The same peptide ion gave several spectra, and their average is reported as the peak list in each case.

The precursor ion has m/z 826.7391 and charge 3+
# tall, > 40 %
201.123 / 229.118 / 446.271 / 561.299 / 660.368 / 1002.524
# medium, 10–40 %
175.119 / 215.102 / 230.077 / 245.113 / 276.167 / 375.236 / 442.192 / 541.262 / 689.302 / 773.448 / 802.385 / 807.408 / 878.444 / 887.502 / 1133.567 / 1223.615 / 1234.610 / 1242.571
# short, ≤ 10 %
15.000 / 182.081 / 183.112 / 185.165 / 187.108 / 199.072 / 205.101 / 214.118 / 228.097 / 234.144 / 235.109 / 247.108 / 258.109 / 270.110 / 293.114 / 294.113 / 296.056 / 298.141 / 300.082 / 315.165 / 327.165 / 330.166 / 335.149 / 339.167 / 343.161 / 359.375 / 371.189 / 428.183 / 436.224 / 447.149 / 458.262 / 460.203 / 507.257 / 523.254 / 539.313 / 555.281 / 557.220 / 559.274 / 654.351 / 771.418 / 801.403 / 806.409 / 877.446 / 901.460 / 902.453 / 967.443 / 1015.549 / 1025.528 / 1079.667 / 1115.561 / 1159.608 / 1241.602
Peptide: VDTGSVLVESAGETMN(deam)NIVN(deam)AVTR
Confidence: probable, 95%
Chemical formula: C102H172N28O41S
Explained intensity: 66%
Protein match: Methyl-accepting chemotaxis protein II (tar, P07017)
Stretches of unproven order: V1-D2, T3-S5, L7-V8, E9-G12
Fragment annotation: y(1) 175.12; y(2) 276.17; y(3) 375.24; y(4) 446.27; y(5) 561.30; y(6) 660.37; y(7) 773.45; y(8) 887.50; y(9) 1002.52; y(10) 1133.57; y(11) 1234.61; b(2) 215.10; b(5) 460.20; b(6) 559.27; b(8) 771.42; b(12) 1115.56; b(3)-H2O 298.14; b(5)-H2O 442.19; b(6)-H2O 541.26; b(7)-H2O 654.35; a(2) 187.11; VT-H2O internal 183.11; VT internal 201.12; VE internal 229.12; N(deam)N internal 230.08; AGE internal 258.11; N(deam)NI internal 343.16

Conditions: Source species: Escherichia coli. The peptide ions were fragmented by HCD.